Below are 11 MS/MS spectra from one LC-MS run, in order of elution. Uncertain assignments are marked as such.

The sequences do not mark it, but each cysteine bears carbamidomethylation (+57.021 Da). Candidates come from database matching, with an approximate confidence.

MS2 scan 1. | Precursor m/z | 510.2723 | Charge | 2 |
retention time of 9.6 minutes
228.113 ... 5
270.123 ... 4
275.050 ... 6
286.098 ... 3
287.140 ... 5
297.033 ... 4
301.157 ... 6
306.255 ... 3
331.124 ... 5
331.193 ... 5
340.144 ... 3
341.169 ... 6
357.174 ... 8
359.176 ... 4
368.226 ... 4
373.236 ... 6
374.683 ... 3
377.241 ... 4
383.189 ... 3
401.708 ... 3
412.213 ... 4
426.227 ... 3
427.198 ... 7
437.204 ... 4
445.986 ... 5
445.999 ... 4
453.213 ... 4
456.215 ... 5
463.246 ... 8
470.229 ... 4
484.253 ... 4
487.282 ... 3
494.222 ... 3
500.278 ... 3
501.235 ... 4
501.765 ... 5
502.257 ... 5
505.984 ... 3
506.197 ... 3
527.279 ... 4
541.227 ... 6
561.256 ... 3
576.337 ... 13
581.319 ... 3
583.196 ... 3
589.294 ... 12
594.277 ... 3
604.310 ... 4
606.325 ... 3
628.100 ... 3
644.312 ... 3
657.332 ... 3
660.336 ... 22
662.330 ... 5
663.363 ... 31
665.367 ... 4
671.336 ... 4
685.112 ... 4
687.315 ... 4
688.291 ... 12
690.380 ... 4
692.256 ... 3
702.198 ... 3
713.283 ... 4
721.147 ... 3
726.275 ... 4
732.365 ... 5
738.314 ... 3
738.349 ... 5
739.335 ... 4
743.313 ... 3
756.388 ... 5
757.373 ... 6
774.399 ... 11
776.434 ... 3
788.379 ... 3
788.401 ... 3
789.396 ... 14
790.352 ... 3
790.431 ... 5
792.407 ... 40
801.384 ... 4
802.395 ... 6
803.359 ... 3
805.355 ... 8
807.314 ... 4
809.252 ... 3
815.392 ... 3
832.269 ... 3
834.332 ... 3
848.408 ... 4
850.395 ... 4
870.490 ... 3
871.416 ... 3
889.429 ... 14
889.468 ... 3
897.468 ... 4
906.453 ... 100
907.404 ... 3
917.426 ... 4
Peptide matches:
1. INESINTTK [99%]
Elemental formula: C42H74N12O17
Precursor mass error: +0.5 ppm
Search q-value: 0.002
Species: Pichia kluyveri
Measured neutral mass: 1018.530 Da
Order not shown by the fragments: T7-K9
Annotation: 906.453 y8; 792.407 y7; 663.363 y6; 889.429 y8-NH3; 576.337 y5; 774.399 y7-H2O; 463.246 y4; 357.174 b3; 331.193 y3-H2O; 501.765 precursor-NH3²⁺; 331.124 int. NES; 671.336 b6; 340.144 b3-NH3

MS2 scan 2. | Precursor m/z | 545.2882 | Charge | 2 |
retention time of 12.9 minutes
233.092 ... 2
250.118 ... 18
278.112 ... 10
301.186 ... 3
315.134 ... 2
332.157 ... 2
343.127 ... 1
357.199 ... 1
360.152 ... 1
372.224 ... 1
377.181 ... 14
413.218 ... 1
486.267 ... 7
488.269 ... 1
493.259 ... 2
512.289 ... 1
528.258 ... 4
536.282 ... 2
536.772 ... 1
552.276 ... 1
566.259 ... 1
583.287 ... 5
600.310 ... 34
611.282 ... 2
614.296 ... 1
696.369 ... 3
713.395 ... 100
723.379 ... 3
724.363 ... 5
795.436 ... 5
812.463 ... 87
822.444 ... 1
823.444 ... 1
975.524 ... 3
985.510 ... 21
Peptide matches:
1. NYVLNNAGPK [99%]
Elemental formula: C48H76N14O15
Precursor mass error: +0.4 ppm
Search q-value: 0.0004
Species: Pichia kluyveri
Measured neutral mass: 1088.562 Da
Order not shown by the fragments: G8-K10
Annotation: 713.395 y7; 812.463 y8; 600.310 y6; 250.118 a2; 377.181 b3; 278.112 b2; 486.267 y5; 583.287 y6-NH3; 795.436 y8-NH3; 696.369 y7-NH3; 975.524 y9; 301.186 y3; 536.282 precursor-H2O²⁺; 488.269 y9²⁺; 360.152 b3-NH3; 372.224 y4; 357.199 y7²⁺; 536.772 precursor-NH3²⁺

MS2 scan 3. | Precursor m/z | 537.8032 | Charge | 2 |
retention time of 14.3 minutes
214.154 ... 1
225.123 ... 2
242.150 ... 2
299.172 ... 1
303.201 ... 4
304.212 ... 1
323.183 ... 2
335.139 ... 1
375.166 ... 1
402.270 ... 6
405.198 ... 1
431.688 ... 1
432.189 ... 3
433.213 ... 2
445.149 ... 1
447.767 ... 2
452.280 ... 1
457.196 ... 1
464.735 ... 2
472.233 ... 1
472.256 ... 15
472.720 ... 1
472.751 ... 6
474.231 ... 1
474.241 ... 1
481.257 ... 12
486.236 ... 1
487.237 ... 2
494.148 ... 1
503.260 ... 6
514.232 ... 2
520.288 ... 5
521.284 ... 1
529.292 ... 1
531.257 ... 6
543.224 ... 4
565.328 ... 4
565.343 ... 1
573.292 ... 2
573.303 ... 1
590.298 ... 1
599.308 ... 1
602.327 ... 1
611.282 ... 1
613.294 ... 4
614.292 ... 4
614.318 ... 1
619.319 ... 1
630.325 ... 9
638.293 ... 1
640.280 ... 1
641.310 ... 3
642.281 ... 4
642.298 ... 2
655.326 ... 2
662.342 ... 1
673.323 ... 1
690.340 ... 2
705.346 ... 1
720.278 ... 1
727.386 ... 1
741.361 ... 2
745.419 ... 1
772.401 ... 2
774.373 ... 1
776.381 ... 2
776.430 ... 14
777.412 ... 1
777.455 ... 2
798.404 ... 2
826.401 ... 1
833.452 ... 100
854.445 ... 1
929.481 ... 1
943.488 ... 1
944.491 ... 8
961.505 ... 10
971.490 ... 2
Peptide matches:
1. IQGPNYVVGK [99%]
Elemental formula: C49H79N13O14
Precursor mass error: +4.6 ppm
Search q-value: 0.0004
Species: Pichia kluyveri
Measured neutral mass: 1073.592 Da
Order not shown by the fragments: P4-N5, V8-K10
Annotation: 833.452 y8; 776.430 y7; 481.257 y9²⁺; 961.505 y9; 630.325 int. PNYVVG; 944.491 y9-NH3; 472.751 y9-NH3²⁺; 402.270 y4; 303.201 y3; 565.328 y5; 432.189 int. GPNY; 225.123 b2-NH3; 655.326 b6-H2O; 242.150 b2; 772.401 b7; 299.172 b3; 529.292 precursor-NH3²⁺; 673.323 b6; 214.154 a2; 854.445 b8-NH3; 662.342 y6-NH3; 474.231 int. PNYV; 573.303 int. PNYVV; 375.166 int. PNY

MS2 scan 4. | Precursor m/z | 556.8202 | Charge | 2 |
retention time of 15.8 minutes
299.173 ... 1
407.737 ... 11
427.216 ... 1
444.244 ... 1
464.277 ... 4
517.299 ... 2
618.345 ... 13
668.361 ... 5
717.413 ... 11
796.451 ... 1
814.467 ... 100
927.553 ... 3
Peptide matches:
1. ANIPVTEQLK [99%]
Elemental formula: C49H85N13O16
Precursor mass error: +1.9 ppm
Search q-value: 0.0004
Species: Pichia kluyveri
Measured neutral mass: 1111.626 Da
Order not shown by the fragments: A1-N2, E7-K10
Annotation: 814.467 y7; 618.345 y5; 717.413 y6; 407.737 y7²⁺; 668.361 int. PVTEQL; 464.277 y8²⁺; 927.553 y8; 517.299 y4; 299.173 b3; 796.451 y7-H2O; 427.216 int. PVTE

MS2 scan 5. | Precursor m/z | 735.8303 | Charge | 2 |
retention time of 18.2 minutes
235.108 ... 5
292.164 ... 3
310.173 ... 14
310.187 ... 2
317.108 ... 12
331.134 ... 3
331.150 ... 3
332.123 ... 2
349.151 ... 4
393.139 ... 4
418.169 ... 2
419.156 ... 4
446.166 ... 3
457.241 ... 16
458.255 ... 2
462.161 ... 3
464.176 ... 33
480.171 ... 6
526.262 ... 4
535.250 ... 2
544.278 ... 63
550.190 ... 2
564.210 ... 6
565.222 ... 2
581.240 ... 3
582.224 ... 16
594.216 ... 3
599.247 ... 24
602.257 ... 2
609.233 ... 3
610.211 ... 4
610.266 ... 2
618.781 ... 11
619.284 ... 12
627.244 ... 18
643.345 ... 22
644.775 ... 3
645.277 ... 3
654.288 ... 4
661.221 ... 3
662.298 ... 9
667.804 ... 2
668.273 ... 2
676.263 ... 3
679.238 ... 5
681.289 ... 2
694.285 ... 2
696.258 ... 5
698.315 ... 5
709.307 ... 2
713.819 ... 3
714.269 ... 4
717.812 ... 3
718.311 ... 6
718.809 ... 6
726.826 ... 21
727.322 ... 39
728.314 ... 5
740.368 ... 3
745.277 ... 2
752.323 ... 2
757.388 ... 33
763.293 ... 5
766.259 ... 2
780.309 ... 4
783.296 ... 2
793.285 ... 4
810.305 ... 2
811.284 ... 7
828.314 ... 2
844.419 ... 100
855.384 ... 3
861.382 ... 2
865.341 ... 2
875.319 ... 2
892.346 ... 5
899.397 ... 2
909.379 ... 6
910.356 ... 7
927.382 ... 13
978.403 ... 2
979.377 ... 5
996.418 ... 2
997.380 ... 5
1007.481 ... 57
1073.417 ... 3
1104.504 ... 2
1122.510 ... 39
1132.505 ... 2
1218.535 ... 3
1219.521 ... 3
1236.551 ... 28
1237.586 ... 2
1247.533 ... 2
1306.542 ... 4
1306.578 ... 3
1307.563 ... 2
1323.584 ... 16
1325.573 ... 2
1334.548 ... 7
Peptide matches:
1. FSNDYSNVSFYK [99%]
Elemental formula: C68H91N15O22
Precursor mass error: -0.2 ppm
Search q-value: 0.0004
Species: Pichia kluyveri
Measured neutral mass: 1469.646 Da
Order not shown by the fragments: Y11-K12
Annotation: 844.419 y7; 544.278 y4; 1007.481 y8; 727.322 precursor-NH3²⁺; 1122.510 y9; 464.176 b4; 757.388 y6; 1236.551 y10; 599.247 a5; 643.345 y5; 726.826 precursor-H2O²⁺; 627.244 b5; 1323.584 y11; 457.241 y3; 310.173 y2; 927.382 b8; 317.108 int. SND; 619.284 y10²⁺ iso1; 618.781 y10²⁺; 662.298 y11²⁺; 811.284 b7-NH3; 910.356 b8-NH3; 480.171 int. SNDY; 909.379 b8-H2O; 235.108 b2; 997.380 b9-NH3; 696.258 b6-H2O; 526.262 y4-H2O; 714.269 b6; 610.211 b5-NH3; 393.139 int. NDY; 349.151 b3; 1306.542 b11-H2O; 609.233 b5-H2O; 292.164 y2-H2O; 1218.535 y10-H2O; 1219.521 y10-NH3; 446.166 b4-H2O; 740.368 y6-NH3; 332.123 b3-NH3; 610.266 y10-NH3²⁺; 828.314 b7; 1104.504 y9-H2O; 810.305 b7-H2O

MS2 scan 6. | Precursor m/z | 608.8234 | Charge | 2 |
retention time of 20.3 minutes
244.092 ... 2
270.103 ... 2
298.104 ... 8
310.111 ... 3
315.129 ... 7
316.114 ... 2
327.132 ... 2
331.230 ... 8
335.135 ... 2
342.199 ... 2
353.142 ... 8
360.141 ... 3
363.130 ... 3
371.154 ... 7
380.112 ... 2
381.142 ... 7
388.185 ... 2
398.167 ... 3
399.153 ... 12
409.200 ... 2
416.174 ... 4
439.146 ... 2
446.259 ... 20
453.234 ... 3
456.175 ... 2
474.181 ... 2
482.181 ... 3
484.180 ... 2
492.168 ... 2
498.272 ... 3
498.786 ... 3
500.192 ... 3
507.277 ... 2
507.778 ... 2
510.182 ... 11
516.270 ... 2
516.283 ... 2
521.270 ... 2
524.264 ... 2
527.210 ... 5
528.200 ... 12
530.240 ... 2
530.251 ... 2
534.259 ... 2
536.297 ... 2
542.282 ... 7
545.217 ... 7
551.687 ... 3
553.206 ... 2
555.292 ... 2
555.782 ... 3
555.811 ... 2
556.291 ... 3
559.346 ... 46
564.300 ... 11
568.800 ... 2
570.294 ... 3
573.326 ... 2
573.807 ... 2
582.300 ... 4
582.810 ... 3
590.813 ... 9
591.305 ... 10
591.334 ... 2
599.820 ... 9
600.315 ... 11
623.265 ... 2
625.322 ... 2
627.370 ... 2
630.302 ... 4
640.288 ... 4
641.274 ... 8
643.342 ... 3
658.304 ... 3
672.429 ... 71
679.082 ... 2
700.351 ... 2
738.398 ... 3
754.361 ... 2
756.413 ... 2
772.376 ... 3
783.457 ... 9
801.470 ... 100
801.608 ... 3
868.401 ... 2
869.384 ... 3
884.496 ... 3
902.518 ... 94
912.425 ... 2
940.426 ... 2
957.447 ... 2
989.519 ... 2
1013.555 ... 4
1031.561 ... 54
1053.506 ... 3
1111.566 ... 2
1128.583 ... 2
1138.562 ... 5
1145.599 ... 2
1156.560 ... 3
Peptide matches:
1. ANETEILDAIK [99%]
Elemental formula: C52H89N13O20
Precursor mass error: -2.0 ppm
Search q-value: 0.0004
Species: Pichia kluyveri
Measured neutral mass: 1215.632 Da
Order not shown by the fragments: I10-K11
Annotation: 801.470 y7; 902.518 y8; 672.429 y6; 1031.561 y9; 559.346 y5; 446.259 y4; 528.200 b5-NH3; 399.153 b4-NH3; 600.315 precursor-NH3²⁺; 564.300 y10-H2O²⁺; 599.820 precursor-H2O²⁺; 783.457 y7-H2O; 641.274 b6-NH3; 298.104 b3-NH3; 331.230 y3; 315.129 b3; 545.217 b5; 527.210 b5-H2O; 416.174 b4; 1013.555 y9-H2O; 630.302 a6; 640.288 b6-H2O; 884.496 y8-H2O; 658.304 b6; 360.141 int. ETE; 869.384 b8-NH3; 398.167 b4-H2O; 1053.506 b10-NH3; 1145.599 y10; 474.181 int. NETE; 940.426 b9-NH3; 507.778 y9-H2O²⁺ iso1; 516.283 y9²⁺; 507.277 y9-H2O²⁺; 868.401 b8-H2O; 957.447 b9; 754.361 b7-NH3; 1128.583 y10-NH3; 244.092 int. NE; 342.199 int. ILD

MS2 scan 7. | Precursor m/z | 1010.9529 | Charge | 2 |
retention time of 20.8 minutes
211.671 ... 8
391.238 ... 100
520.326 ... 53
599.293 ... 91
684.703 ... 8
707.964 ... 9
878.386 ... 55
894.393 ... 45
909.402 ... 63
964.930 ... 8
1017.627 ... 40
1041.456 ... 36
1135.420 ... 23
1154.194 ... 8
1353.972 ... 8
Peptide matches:
1. GAFDLETSGYADCDPFKK [60%]
Measured neutral mass: 2019.891 Da
Annotation: 909.402 y7; 878.386 b9; 1041.456 b10

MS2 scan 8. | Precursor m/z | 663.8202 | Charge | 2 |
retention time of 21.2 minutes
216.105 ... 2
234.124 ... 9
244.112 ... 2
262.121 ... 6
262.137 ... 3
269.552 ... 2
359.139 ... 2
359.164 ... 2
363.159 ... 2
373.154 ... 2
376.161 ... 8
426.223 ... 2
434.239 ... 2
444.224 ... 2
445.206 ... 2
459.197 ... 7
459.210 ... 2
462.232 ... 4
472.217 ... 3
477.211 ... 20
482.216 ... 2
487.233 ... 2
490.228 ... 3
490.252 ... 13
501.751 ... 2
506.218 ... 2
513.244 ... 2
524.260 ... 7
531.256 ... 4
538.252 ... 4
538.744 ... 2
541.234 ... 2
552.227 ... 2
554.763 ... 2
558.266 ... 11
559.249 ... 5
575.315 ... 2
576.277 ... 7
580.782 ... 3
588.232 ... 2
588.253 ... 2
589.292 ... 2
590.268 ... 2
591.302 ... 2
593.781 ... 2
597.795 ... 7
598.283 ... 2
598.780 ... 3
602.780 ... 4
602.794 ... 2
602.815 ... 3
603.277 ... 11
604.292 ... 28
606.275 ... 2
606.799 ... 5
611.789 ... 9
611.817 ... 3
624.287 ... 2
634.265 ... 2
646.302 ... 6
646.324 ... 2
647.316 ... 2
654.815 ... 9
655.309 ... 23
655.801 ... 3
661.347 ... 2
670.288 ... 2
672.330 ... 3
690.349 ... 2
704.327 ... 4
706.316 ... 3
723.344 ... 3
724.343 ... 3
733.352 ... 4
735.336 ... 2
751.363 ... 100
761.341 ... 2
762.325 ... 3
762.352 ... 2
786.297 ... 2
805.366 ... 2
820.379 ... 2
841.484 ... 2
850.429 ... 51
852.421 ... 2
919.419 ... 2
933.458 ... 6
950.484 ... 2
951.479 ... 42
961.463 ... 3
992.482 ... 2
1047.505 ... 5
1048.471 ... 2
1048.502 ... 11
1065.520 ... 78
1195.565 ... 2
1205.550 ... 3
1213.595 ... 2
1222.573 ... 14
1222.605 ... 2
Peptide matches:
1. NFNTVFNIDDK [99%]
Elemental formula: C59H87N15O20
Precursor mass error: +0.5 ppm
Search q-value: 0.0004
Species: Pichia kluyveri
Measured neutral mass: 1325.626 Da
Order not shown by the fragments: D10-K11
Annotation: 751.363 y6; 1065.520 b9; 850.429 y7; 951.479 y8; 604.292 y5; 655.309 precursor-NH3²⁺; 477.211 b4; 490.252 y4; 558.266 b5-H2O; 1048.502 y9-NH3; 234.124 a2; 654.815 precursor-H2O²⁺; 376.161 b3; 459.197 b4-H2O; 597.795 y10-H2O²⁺; 576.277 b5; 524.260 y9-H2O²⁺; 933.458 b8-NH3; 262.121 b2; 1047.505 b9-H2O; 559.249 b5-NH3; 606.799 y10²⁺; 462.232 int. FNTV; 733.352 y6-H2O; 490.228 int. FNID; 706.316 b6-NH3; 598.780 y10-NH3²⁺ iso1; 262.137 y2; 723.344 b6; 1048.471 b9-NH3; 950.484 b8; 598.283 y10-NH3²⁺; 359.139 b3-NH3; 244.112 b2-H2O; 1195.565 y10-NH3

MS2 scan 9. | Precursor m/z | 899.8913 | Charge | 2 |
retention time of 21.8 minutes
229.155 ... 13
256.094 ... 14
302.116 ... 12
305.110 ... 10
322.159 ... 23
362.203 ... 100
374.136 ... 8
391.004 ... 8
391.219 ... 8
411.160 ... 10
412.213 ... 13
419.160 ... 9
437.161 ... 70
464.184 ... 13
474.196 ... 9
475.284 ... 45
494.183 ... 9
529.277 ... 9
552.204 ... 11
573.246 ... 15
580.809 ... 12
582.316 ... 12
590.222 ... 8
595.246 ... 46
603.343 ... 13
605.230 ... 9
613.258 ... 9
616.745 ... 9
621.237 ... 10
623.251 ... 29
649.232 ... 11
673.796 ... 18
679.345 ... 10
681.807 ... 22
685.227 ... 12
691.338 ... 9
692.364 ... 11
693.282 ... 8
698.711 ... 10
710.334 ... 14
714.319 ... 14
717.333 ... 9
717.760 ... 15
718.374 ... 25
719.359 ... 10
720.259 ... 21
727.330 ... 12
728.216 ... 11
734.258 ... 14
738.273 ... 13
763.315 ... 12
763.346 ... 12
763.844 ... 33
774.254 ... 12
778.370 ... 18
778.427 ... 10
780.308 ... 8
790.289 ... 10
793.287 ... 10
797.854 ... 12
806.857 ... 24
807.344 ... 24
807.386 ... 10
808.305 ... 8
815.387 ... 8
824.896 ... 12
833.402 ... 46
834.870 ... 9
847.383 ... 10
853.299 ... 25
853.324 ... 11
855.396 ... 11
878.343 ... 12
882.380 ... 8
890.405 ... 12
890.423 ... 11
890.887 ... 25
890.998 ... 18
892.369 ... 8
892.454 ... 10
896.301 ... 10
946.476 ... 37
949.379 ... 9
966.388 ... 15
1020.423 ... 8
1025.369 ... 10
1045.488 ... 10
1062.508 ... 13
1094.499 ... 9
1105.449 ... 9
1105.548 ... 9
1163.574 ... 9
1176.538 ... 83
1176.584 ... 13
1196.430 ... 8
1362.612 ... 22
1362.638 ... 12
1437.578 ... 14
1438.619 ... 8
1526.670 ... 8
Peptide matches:
1. DASYWDDLDDQISQK [99%]
Elemental formula: C77H111N19O31
Precursor mass error: -0.7 ppm
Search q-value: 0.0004
Species: Pichia kluyveri
Measured neutral mass: 1797.768 Da
Order not shown by the fragments: D1-A2, S13-K15
Annotation: 362.203 y3; 1176.538 y10; 437.161 b4; 595.246 a5; 833.402 y7; 475.284 y4; 946.476 y8; 623.251 b5; 853.299 b7; 890.887 precursor-H2O²⁺; 718.374 y6; 806.857 y13²⁺; 681.807 y11²⁺; 1362.612 y11; 720.259 b6-H2O; 966.388 b8; 256.094 b3-H2O; 1437.578 b12; 603.343 y5; 738.273 b6; 763.346 y12²⁺; 797.854 y13-H2O²⁺; 302.116 int. WD; 552.204 int. SYWD; 419.160 b4-H2O; 605.230 b5-H2O; 815.387 y7-H2O; 1196.430 b10

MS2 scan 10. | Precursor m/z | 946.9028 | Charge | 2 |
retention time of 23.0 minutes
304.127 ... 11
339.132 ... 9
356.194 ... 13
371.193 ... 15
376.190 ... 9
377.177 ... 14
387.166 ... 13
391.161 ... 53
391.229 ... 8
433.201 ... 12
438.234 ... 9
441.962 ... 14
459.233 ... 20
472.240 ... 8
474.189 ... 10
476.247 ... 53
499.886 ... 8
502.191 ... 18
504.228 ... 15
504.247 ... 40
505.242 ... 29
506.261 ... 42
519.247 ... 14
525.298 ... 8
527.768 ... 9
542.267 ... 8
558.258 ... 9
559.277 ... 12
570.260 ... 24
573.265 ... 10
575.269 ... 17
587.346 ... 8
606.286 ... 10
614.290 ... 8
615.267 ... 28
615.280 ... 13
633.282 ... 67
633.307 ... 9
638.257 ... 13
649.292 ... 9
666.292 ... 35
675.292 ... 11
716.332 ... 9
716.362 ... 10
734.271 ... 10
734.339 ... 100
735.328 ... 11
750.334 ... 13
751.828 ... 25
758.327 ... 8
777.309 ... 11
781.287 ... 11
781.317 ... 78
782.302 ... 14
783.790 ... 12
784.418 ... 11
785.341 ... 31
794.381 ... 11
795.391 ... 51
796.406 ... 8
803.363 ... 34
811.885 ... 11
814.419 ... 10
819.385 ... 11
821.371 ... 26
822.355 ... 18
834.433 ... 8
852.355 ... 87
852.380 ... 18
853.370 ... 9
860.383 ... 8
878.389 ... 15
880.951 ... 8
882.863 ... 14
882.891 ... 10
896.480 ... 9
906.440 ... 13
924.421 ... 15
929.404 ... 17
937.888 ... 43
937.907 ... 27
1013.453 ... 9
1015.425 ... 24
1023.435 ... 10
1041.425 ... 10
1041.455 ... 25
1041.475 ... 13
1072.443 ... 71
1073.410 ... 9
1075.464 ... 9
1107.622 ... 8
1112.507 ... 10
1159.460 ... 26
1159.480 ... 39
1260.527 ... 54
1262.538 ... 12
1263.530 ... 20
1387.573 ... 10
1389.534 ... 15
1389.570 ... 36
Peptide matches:
1. GAFDLETSGYADCDPFK [99%]
Elemental formula: C83H117N19O30S
Precursor mass error: -1.3 ppm
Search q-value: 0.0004
Species: Pichia kluyveri
Measured neutral mass: 1891.791 Da
Order not shown by the fragments: G1-A2, F3-D4, P15-K17
Annotation: 734.339 b7; 852.355 y7; 781.317 y6; 1072.443 y9; 633.282 b6; 1260.527 y11; 476.247 a5; 391.161 b4; 506.261 y4; 504.247 b5; 1159.480 y10; 1389.570 y12; 666.292 y5; 803.363 b8-H2O; 937.907 precursor-H2O²⁺; 821.371 b8; 1041.455 b10; 751.828 y13²⁺; 1015.425 y8; 878.389 b9; 882.863 y15²⁺; 615.280 b6-H2O; 1387.573 b13; 1023.435 b10-H2O; 1112.507 b11; 376.190 int. FDL; 716.332 b7-H2O; 1013.453 a10; 860.383 b9-H2O; 391.229 y3

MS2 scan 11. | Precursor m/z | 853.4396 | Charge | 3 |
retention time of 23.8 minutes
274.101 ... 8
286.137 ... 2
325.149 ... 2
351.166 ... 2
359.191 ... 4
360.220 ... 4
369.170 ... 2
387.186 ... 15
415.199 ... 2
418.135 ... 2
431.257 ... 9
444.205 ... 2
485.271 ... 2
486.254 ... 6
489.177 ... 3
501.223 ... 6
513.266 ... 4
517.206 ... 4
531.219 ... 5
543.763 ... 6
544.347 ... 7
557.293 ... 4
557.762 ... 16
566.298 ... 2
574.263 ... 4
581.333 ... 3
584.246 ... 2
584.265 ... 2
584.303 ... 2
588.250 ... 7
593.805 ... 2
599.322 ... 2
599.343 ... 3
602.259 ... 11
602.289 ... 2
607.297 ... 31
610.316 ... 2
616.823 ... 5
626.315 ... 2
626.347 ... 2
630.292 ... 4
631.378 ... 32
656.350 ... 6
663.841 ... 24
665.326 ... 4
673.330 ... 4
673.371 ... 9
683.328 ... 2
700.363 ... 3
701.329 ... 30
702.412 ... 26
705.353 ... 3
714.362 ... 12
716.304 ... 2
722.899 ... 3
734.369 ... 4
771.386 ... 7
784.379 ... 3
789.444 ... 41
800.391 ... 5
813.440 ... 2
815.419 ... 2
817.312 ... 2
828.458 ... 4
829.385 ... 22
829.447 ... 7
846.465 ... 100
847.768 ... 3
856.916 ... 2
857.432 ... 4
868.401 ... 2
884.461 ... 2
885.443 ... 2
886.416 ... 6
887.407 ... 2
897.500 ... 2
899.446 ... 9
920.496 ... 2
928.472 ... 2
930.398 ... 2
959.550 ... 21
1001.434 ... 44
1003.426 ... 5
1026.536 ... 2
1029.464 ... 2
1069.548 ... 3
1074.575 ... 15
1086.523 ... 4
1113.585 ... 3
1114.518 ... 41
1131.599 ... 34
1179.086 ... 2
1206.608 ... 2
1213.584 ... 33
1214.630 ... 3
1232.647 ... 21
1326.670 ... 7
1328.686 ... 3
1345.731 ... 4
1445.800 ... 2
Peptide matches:
1. IAGCEAVQGDIVITGDLGSASIANVK [99%]
Elemental formula: C108H184N30O39S
Precursor mass error: -3.4 ppm
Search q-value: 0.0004
Species: Pichia kluyveri
Measured neutral mass: 2557.297 Da
Order not shown by the fragments: I1-E5, G9-D10, N24-K26
Annotation: 846.465 y9; 1001.434 b10; 1114.518 b11; 789.444 y8; 1131.599 y12; 1213.584 b12; 631.378 y6; 701.329 b7; 702.412 y7; 829.385 b8; 1232.647 y13; 959.550 y10; 1074.575 y11; 387.186 int. ITGD; 602.259 b6; 431.257 y4; 673.371 y14²⁺; 274.101 int. TGD; 1326.670 b13; 829.447 y9-NH3; 544.347 y5; 616.823 y13²⁺; 531.219 b5; 360.220 y3; 359.191 int. SASI; 574.263 a6; 1086.523 a11; 557.293 y12-H2O²⁺; 673.330 a7; 828.458 y9-H2O; 1345.731 y14; 722.899 y15²⁺; 847.768 precursor-NH3³⁺; 1214.630 y13-H2O; 1113.585 y12-H2O; 566.298 y12²⁺; 1179.086 y24-NH3²⁺; 286.137 int. GDI; 584.246 b6-H2O; 920.496 y19-H2O²⁺; 868.401 b9-H2O

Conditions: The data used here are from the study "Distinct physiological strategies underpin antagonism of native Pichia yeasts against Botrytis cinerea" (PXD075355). The study's record names Pichia kudriavzevii and Pichia kluyveri. The sample: material: cells from culture; treatment: mono-culture. Protein cleavage by trypsin. The mass spectrometer was timsTOF Pro.